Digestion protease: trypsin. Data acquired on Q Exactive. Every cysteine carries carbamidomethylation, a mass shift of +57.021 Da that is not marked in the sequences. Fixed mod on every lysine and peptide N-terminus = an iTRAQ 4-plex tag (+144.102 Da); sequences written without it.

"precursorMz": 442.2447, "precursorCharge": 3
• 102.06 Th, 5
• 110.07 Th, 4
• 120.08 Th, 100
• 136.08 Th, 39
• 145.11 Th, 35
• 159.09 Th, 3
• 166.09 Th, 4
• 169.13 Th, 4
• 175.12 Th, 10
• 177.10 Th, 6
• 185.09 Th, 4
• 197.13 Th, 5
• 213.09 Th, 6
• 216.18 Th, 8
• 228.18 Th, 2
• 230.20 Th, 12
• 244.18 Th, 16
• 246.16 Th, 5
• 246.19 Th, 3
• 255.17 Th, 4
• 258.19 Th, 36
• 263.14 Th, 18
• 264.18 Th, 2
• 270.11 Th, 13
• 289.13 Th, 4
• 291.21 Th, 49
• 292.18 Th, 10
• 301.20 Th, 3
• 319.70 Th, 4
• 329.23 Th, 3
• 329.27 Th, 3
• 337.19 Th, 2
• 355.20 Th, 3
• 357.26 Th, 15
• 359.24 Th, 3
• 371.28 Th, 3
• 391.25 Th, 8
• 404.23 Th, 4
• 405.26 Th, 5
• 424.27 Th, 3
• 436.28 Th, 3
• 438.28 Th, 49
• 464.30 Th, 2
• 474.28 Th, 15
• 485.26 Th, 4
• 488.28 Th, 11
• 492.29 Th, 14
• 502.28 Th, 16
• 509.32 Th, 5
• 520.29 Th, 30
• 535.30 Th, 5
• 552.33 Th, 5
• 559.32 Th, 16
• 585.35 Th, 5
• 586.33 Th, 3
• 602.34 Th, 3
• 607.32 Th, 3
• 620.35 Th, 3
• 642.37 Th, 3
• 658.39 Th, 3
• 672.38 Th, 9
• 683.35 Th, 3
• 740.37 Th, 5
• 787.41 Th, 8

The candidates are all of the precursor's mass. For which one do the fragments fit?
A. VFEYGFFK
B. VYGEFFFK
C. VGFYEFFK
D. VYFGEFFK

Best fit: A
Matches among the b and y ions: 9 for A, 5 for B, 6 for C and 5 for D.

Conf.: 99%
Peak labels:
102.06	immonium E
120.08	immonium F
136.08	immonium Y
145.11	intact tag
216.18	a1
244.18	b1
291.21	y1
391.25	b2
438.28	y2
492.29	a3
502.28	b3-H2O
520.29	b3
585.35	y3
642.37	y4
683.35	b4
740.37	b5